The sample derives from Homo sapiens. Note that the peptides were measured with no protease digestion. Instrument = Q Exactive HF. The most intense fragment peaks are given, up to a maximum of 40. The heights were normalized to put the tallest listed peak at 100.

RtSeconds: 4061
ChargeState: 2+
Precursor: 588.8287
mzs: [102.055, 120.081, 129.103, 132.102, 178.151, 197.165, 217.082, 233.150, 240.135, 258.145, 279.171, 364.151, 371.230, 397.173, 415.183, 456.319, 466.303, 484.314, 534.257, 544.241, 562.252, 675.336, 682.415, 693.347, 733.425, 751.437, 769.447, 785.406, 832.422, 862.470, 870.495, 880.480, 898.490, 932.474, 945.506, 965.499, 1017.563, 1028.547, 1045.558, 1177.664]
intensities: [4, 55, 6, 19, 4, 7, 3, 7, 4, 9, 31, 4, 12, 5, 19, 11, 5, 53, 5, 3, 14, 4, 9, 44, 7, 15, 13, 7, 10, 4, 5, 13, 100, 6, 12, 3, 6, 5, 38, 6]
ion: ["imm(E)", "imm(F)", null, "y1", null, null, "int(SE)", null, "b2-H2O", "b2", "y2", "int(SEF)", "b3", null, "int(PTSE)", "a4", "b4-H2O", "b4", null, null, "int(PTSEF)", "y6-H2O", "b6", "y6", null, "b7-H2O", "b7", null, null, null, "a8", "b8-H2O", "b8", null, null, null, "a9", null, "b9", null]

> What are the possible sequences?
KEIIPTSEFI, 0.99

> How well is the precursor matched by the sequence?
Compared with the calculated m/z (588.8292), the error amounts to -0.8 ppm.